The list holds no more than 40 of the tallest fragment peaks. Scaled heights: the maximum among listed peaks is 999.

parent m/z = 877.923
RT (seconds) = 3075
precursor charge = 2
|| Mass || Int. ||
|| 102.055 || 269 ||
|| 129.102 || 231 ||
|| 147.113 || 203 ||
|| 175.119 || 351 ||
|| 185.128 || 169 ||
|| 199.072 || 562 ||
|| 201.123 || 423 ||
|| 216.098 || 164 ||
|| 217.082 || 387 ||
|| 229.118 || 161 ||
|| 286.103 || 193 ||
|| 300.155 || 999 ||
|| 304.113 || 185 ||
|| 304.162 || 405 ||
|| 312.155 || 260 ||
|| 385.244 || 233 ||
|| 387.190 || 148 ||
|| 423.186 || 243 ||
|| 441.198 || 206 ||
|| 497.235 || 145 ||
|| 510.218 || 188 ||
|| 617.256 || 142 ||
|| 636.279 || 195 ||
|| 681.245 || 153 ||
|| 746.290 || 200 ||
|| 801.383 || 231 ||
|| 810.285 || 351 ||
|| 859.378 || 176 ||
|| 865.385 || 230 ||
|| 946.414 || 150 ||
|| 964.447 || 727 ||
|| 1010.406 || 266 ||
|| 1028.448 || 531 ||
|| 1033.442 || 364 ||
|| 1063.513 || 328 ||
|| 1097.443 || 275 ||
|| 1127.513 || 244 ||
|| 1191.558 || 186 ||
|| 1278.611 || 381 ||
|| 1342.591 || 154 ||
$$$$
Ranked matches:
1. IADISQVYTQNAEM[Oxidation]R (firm, 99%)
PTMs: oxidation on M14 | Molecular formula: C73H119N21O27S | Cleavages seen: 8 of 14 | From protein: Proteasome subunit alpha type-6 (PSMA6, P60900) | Protein positions: 118-132 | Neutral mass: 1753.831 Da | Stretches of unproven order: I1-A2, S5-Q6, T9-Q10, N11-M14
Interpreted peaks: 175.119 y1, 636.279 y5, 865.385 y7, 1028.448 y8, 1127.513 y9, 1342.591 y11, 185.128 b2, 300.155 b3, 801.383 y7-CH4SO, 964.447 y8-CH4SO, 1063.513 y9-CH4SO, 1278.611 y11-CH4SO, 387.190 int. ADIS, 102.055 immonium E

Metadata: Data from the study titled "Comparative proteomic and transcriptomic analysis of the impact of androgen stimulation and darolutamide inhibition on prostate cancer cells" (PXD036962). The sample was sourced from Homo sapiens. Sample details: strain: VCaP; material: prostate cancer cell line. Protease: trypsin. Instrument: Q Exactive Plus, HCD.